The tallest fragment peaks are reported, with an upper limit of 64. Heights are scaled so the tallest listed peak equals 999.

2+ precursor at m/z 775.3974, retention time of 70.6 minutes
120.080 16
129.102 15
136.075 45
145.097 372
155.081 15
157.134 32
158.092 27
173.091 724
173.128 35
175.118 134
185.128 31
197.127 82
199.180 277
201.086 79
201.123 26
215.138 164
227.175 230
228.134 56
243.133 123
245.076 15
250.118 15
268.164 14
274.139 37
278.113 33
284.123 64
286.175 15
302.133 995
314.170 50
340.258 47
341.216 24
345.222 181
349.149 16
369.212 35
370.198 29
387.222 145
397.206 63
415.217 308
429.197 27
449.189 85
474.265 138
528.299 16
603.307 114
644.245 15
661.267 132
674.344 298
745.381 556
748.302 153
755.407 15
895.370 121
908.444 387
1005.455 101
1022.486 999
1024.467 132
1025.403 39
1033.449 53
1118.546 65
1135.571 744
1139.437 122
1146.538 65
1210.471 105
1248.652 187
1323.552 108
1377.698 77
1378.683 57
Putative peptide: TAEIINYAAEEGLR
ID confidence: near certain, 99%
Modified residues: none; Mass error: +1.2 ppm; Bonds covered: 11 of 13; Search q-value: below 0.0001
Assigned peaks: Y immonium (136.075), a2 (145.097), b2-H2O (155.081), y1-NH3 (158.092), b2 (173.091), y1 (175.118), internal II-CO (199.180), internal AE (201.086), internal EI-CO (215.138), internal II (227.175), internal IN (228.134), internal EI (243.133), internal NY-CO (250.118), a3 (274.139), internal NY (278.113), b3-H2O (284.123), b3 (302.133), internal AEI (314.170), internal IIN (341.216), y3 (345.222), internal NYA (349.149), a4 (387.222), b4-H2O (397.206), b4 (415.217), internal EEGL (429.197), y4 (474.265), b5 (528.299), y5 (603.307), y6 (674.344), y7 (745.381), y8 (908.444), y9-NH3 (1005.455), y9 (1022.486), y10-NH3 (1118.546), y10 (1135.571), y11 (1248.652), y12 (1377.698)

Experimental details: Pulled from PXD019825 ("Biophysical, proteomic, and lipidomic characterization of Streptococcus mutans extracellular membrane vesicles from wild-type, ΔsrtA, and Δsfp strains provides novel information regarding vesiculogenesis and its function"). Sample origin: Streptococcus mutans serotype C. Enzyme: trypsin. MS/MS acquired on Q Exactive HF.